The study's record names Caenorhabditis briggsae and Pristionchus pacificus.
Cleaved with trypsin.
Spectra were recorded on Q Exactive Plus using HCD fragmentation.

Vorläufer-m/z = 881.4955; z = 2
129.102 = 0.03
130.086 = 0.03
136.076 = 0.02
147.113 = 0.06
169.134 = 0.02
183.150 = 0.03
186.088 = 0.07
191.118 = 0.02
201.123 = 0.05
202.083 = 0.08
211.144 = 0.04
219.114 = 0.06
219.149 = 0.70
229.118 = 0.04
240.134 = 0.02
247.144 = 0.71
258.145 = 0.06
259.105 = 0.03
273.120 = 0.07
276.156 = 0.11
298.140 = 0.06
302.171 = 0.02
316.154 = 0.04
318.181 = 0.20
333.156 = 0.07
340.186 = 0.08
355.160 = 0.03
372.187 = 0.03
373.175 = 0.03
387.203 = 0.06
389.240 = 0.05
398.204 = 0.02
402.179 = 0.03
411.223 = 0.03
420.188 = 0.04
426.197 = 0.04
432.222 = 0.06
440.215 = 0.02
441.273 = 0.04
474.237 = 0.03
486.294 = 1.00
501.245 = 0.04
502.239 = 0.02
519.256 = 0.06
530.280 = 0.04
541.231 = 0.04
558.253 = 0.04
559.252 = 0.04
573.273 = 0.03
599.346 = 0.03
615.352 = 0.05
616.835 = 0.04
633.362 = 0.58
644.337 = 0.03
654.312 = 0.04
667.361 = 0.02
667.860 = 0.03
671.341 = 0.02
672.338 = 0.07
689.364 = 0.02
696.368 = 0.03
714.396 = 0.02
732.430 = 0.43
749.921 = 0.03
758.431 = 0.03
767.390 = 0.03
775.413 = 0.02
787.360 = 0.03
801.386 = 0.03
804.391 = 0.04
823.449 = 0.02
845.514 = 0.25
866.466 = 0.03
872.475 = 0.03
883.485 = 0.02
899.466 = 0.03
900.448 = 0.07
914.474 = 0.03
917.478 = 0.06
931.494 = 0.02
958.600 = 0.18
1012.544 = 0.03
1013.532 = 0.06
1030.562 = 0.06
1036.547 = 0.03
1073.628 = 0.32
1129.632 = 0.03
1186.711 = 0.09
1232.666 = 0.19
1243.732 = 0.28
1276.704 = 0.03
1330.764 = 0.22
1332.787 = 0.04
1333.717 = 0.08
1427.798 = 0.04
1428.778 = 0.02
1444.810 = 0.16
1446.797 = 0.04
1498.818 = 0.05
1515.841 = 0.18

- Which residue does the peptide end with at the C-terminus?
  That is lysine (K).

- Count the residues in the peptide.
  16 amino acid residues.

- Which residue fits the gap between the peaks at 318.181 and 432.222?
  The difference is 114.041, which corresponds to asparagine (N), residue mass 114.043.

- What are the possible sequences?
  VFANSGLDLIVFPLEK [confident, 99%]

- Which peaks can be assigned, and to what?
  y(1)+ 147.113
y(2)+ 276.156
y(3)+ 389.240
y(4)+ 486.294
y(5)+ 633.362
y(6)+ 732.430
y(7)+ 845.514
y(8)+ 958.600
y(9)+ 1073.628
y(10)+ 1186.711
y(11)+ 1243.732
y(12)+ 1330.764
y(13)+ 1444.810
y(14)+ 1515.841
y(14)++ 758.431
b(2)+ 247.144
b(3)+ 318.181
b(4)+ 432.222
b(5)+ 519.256
b(7)+ 689.364
b(8)+ 804.391
b(9)+ 917.478
b(10)+ 1030.562
b(11)+ 1129.632
b(12)+ 1276.704
y(1)-H2O+ 129.102
y(1)-NH3+ 130.086
y(2)-H2O+ 258.145
y(5)-H2O+ 615.352
y(13)-NH3++ 714.396
y(14)-NH3+ 1498.818
y(15)-NH3++ 823.449
b(5)-H2O+ 501.245
b(6)-NH3+ 559.252
b(7)-NH3+ 672.338
b(8)-NH3+ 787.360
b(9)-H2O+ 899.466
b(9)-NH3+ 900.448
b(10)-H2O+ 1012.544
b(10)-NH3+ 1013.532
a(2)+ 219.149
int. PL-CO 183.150
int. AN 186.088
int. FA-CO 191.118
int. LD-CO 201.123
int. NS 202.083
int. PL 211.144
int. FA 219.114
int. LD 229.118
int. NSG 259.105
int. ANS 273.120
int. FAN 333.156
int. PLE 340.186
int. NSGL 372.187
int. SGLD 373.175
int. FANS 420.188
int. DLIV 441.273

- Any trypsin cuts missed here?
  Missed sites: 0.

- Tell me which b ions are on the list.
  b2, b3, b4, b5, b7, b8, b9, b10, b11 and b12.